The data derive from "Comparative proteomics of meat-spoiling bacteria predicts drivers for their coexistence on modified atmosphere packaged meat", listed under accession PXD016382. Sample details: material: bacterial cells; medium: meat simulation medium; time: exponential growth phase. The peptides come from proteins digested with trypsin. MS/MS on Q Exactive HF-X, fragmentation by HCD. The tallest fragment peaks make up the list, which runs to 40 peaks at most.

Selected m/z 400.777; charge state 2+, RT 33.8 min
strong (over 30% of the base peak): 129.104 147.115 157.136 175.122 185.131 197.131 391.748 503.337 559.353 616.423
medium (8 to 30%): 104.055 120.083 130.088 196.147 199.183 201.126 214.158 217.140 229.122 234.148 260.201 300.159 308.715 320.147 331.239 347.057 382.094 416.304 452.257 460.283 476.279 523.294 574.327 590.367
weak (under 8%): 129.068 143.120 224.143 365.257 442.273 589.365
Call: AIISLKR, 98%
Mods: none | Explained intensity: 46% | Backbone bonds with an ion: 5 of 6 | Protein match: ABC transporter ATP-binding protein/permease (MX635_11705, A0AAW8RHD1) | Protein positions: 298-304 | Order taken from the database: L5-K6
Ions assigned: 616.423 y5, 157.136 a2, 503.337 y4, 175.122 y1, 185.131 b2, 201.126 int(IS), 308.715 y5++, 416.304 y3, 365.257 y6++